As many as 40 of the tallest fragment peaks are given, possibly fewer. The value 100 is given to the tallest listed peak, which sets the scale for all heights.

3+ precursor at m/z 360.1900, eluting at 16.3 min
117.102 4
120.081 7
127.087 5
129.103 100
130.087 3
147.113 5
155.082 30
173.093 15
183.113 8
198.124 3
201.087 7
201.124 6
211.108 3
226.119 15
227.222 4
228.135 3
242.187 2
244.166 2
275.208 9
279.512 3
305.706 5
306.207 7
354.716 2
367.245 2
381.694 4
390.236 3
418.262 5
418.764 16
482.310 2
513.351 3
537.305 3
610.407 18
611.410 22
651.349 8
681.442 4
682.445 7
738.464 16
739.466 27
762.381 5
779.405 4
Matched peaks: 147.113 is y1 +K | 275.208 is y2 +K | 390.236 is y3 +D | 537.305 is y4 +F | 651.349 is y5 +N | 779.405 is y6 +Q | 201.087 is b2 +AE | 129.103 is y1-18 | 130.087 is y1-17 | 762.381 is y6-17 | 381.694 is y6-17^2 | 173.093 is a2 | 120.081 is imm. F
Peptide: AEVQNFDKK (confidence 99%)
Modified residues: none; Formula: C47H75N13O16; Theoretical neutral mass: 1077.5455 Da; Precursor mass error: +2.5 ppm; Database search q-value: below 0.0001; Source protein: Thymosin beta (tmsb1, A0A097); Protein's organism: Danio rerio
Probable co-eluting peptide: LKPGAPLRPK, 3+, precursor 359.57. Ions: 242.187 is b2 | 244.166 is y2 | 513.351 is y4 | 610.407 is y5 | 681.442 is y6 | 738.464 is y7

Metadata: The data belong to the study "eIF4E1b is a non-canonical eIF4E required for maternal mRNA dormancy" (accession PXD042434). The sample was obtained from Danio rerio. Protease for the digest: trypsin. Precursor fragmentation: HCD.